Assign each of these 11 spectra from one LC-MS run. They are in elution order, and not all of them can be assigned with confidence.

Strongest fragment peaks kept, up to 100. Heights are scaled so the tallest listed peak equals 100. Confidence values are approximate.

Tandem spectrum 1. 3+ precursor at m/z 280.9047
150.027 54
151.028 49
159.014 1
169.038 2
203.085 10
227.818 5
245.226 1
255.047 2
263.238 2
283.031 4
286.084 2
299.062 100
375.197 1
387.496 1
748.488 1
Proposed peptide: not identified

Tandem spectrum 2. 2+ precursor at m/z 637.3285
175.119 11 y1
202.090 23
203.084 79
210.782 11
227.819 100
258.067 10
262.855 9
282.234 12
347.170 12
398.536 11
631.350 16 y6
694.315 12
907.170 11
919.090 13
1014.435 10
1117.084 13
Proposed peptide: NTNEAIGQALSR
Confidence in the match: about even, 60%
Could also be: something else - about even, 40%

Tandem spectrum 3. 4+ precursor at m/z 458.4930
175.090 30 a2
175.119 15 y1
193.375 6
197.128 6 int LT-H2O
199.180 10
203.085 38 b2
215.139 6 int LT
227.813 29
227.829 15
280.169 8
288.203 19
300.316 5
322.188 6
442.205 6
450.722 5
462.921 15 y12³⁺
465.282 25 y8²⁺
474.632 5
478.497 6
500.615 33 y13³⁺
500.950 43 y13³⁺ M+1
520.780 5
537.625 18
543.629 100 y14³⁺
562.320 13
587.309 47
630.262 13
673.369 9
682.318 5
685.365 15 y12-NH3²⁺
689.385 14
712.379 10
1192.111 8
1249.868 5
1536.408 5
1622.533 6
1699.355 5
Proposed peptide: AMEIGREDLAREALTR
Confidence in the match: highly likely, 90%
Elemental formula: C75H131N25O26S; Share of listed intensity explained: 54%

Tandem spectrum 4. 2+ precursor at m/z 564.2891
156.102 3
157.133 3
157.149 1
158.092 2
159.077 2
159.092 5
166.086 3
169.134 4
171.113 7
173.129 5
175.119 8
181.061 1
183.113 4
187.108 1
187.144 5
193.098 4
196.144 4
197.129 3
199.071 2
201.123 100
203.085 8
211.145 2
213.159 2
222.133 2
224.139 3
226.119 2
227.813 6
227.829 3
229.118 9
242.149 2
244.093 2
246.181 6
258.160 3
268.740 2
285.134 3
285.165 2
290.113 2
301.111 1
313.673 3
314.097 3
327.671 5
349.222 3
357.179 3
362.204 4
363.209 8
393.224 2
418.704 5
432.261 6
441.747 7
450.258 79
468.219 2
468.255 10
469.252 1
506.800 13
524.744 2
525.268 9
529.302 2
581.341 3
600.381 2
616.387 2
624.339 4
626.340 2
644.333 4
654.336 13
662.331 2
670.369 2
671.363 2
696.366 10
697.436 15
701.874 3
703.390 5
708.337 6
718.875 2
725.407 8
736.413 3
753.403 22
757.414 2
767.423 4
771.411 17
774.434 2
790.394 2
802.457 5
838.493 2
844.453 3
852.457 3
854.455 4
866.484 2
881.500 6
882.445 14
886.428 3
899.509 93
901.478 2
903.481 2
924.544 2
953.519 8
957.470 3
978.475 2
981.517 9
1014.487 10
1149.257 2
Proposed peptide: unidentified

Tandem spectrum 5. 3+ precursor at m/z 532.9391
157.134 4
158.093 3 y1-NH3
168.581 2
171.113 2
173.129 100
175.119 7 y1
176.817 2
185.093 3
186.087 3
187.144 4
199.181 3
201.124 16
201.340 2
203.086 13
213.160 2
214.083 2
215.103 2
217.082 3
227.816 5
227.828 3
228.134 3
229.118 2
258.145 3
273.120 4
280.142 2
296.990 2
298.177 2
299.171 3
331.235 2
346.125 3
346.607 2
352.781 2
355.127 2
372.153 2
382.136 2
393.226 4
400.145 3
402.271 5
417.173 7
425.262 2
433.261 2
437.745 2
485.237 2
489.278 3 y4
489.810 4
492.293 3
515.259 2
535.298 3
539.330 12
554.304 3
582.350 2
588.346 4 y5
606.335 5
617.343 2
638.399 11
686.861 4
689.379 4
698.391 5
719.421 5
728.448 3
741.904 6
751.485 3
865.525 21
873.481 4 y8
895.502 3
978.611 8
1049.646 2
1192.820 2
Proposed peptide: QFVDAYDGLVDKAR
Confidence in the match: more likely than not, 70%
Could also be: something else - less likely, 30%
Probable co-eluting peptide: SLGSSNAINIVHAAIK [z=3] - 201.12: b2; 258.15: b3; 331.24: y3; 402.27: y4; 539.33: y5; 638.40: y6; 751.49: y7; 865.53: y8; 978.61: y9; 1049.65: y10

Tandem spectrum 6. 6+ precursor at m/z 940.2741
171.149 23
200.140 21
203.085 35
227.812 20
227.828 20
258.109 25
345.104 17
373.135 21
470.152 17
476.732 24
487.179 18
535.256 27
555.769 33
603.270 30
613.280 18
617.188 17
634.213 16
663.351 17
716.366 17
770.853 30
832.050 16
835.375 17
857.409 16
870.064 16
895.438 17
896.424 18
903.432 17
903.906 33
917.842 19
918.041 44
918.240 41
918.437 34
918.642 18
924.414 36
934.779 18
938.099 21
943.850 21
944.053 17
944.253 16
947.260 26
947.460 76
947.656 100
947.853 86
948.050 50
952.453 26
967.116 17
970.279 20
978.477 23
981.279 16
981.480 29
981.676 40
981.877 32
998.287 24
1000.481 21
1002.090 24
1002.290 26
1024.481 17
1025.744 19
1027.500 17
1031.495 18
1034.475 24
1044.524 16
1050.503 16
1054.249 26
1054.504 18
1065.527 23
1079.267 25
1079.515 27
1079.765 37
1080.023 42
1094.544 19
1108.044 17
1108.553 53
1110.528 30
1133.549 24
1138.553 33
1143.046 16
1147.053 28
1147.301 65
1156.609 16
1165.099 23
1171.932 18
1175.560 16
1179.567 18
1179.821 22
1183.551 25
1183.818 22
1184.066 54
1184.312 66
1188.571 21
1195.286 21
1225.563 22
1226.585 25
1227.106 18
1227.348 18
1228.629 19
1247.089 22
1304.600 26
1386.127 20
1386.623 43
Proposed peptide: unknown

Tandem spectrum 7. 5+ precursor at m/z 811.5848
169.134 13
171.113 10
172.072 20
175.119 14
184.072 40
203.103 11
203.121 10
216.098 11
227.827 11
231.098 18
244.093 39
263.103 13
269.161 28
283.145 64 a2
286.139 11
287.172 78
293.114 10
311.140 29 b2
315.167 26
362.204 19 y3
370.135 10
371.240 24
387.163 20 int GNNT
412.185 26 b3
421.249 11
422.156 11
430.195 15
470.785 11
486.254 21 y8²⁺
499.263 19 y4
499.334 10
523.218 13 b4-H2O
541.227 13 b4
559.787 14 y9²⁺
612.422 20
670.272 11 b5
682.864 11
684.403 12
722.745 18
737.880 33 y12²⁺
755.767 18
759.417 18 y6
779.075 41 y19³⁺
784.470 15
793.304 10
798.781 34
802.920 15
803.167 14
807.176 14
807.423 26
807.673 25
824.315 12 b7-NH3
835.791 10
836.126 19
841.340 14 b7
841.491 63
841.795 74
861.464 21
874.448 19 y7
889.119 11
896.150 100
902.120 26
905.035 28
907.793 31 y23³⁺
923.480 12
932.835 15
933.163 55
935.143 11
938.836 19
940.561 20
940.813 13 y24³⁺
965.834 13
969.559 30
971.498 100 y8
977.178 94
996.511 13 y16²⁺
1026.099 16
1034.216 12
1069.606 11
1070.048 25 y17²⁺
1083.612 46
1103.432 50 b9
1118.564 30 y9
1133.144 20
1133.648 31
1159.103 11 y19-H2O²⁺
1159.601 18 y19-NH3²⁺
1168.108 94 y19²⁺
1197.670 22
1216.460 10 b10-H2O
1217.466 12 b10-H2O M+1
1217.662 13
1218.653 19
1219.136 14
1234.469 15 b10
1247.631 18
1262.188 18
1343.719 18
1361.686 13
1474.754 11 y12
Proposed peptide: FYTEEGNFDMVGNNTPVFFVRDPMKFPDFIHSQK
Confidence in the match: almost certain, 99%
Elemental formula: C187H265N45O53S2; Share of listed intensity explained: 34%

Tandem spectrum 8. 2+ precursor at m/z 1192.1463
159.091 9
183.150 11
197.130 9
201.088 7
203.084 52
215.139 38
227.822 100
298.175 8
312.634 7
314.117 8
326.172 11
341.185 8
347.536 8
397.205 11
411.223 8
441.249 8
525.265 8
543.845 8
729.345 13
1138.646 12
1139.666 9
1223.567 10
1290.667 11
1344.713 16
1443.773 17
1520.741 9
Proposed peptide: unassigned

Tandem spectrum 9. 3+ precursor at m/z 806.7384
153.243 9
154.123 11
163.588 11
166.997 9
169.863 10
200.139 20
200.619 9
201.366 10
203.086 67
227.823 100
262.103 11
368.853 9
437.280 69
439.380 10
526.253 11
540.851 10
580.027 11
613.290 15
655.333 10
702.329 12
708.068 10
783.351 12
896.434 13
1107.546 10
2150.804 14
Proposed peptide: none found

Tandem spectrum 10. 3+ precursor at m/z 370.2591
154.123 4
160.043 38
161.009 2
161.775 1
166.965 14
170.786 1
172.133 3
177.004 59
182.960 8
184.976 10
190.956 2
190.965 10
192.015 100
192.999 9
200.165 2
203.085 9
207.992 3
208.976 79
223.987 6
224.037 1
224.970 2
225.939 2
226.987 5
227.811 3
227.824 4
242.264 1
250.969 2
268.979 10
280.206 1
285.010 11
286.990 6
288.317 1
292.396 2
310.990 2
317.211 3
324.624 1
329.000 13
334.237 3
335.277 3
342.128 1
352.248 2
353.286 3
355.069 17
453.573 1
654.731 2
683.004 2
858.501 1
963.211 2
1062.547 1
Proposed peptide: unknown

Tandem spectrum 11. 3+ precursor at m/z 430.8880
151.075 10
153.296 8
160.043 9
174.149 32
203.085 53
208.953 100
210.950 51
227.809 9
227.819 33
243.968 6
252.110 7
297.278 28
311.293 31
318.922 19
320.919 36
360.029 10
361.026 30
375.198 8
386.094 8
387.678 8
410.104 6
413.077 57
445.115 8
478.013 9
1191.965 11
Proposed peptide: none found

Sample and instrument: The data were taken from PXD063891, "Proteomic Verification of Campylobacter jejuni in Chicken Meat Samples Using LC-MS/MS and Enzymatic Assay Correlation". Recorded for this sample: material: bacterial colonies isolated from retail chicken meat; medium: selective agar, microaerobic, 37 °C; extract: whole-cell lysate, in-gel trypsin digest. Cleaved with trypsin. Spectra were acquired on Orbitrap Exploris 240.